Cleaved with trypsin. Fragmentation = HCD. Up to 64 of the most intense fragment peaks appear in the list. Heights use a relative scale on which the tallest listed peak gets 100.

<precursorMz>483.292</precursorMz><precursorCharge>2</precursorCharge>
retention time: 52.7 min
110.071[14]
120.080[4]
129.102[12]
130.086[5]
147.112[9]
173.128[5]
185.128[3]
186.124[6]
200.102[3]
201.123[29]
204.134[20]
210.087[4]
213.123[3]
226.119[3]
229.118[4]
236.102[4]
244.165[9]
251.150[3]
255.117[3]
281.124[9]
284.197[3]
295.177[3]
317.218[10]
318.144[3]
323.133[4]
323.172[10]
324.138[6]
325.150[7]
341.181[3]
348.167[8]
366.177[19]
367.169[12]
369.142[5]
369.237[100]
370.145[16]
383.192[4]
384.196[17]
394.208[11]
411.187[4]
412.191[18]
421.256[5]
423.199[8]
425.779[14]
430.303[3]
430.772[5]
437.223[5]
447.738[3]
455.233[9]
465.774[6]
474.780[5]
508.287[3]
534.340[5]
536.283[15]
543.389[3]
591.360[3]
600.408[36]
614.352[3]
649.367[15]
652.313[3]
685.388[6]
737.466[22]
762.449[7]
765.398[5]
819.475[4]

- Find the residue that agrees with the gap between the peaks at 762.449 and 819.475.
  Subtraction gives 57.026, which matches the residue mass of glycine (G) (57.021).

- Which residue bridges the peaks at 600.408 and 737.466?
  The match is histidine (H): gap 137.058, residue mass 137.059.

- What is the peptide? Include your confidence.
  DIHGLILGK, 99%

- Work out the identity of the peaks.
  369.237,y7²⁺
600.408,y6
201.123,a2
737.466,y7
204.134,y2
366.177,b3
649.367,b6
536.283,b5
425.779,y8²⁺
110.071,imm H
129.102,y1-H2O
317.218,y3
147.112,y1
423.199,b4
348.167,b3-H2O
762.449,b7
186.124,y2-H2O
421.256,internal-IHGL
130.086,y1-NH3
474.780,precursor-NH3²⁺
229.118,b2
819.475,b8
284.197,internal-GLI
508.287,a5
430.303,y4
543.389,y5
251.150,internal-IH

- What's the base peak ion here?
  m/z 369.237, ion y7²⁺, the last 7 residues (HGLILGK), charge 2+.

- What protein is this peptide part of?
  Glutaryl-CoA dehydrogenase (Rt10032_c04g2088, A0A511KCH1, Rhodotorula toruloides), residues 415 to 423 (other genes whose proteins hold it: 2).